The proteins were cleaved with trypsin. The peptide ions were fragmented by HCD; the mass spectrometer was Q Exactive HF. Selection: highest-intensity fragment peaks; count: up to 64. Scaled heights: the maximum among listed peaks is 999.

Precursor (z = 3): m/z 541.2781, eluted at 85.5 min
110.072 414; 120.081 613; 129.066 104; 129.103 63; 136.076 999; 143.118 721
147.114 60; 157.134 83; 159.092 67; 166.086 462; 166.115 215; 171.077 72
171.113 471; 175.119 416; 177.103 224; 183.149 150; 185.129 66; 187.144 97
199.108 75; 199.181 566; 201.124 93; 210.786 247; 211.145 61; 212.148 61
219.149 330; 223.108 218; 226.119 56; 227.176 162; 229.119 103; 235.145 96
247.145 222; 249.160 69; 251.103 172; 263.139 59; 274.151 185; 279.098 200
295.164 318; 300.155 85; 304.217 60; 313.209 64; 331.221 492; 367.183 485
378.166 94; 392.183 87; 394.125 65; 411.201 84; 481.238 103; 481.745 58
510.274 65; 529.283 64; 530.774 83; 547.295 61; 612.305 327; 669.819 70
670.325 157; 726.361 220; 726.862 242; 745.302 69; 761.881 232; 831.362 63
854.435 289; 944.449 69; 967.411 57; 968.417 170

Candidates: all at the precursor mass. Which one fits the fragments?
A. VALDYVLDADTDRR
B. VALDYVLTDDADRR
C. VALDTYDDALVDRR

The peptide is VALDYVLDADTDRR (A).

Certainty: 99%
Fragment ions: 175.12 [y1], 331.22 [y2], 166.12 [y2++], 547.30 [y4], 274.15 [y4++], 367.18 [y6++], 481.24 [y8++], 530.77 [y9++], 612.31 [y10++], 669.82 [y11++], 726.36 [y12++], 761.88 [y13++], 171.11 [b2], 313.21 [y2-H2O], 529.28 [y4-H2O], 831.36 [y7-NH3], 944.45 [y8-NH3], 143.12 [a2], 157.13 [internal AL-CO], 185.13 [internal AL], 201.12 [internal LD-CO], 229.12 [internal LD], 235.15 [internal YV-CO], 251.10 [internal DY-CO], 263.14 [internal YV], 279.10 [internal DY], 300.16 [internal ALD], 378.17 [internal DYV], 392.18 [internal LDY], 136.08 [imm(Y)], 726.86 [y12++ isotope]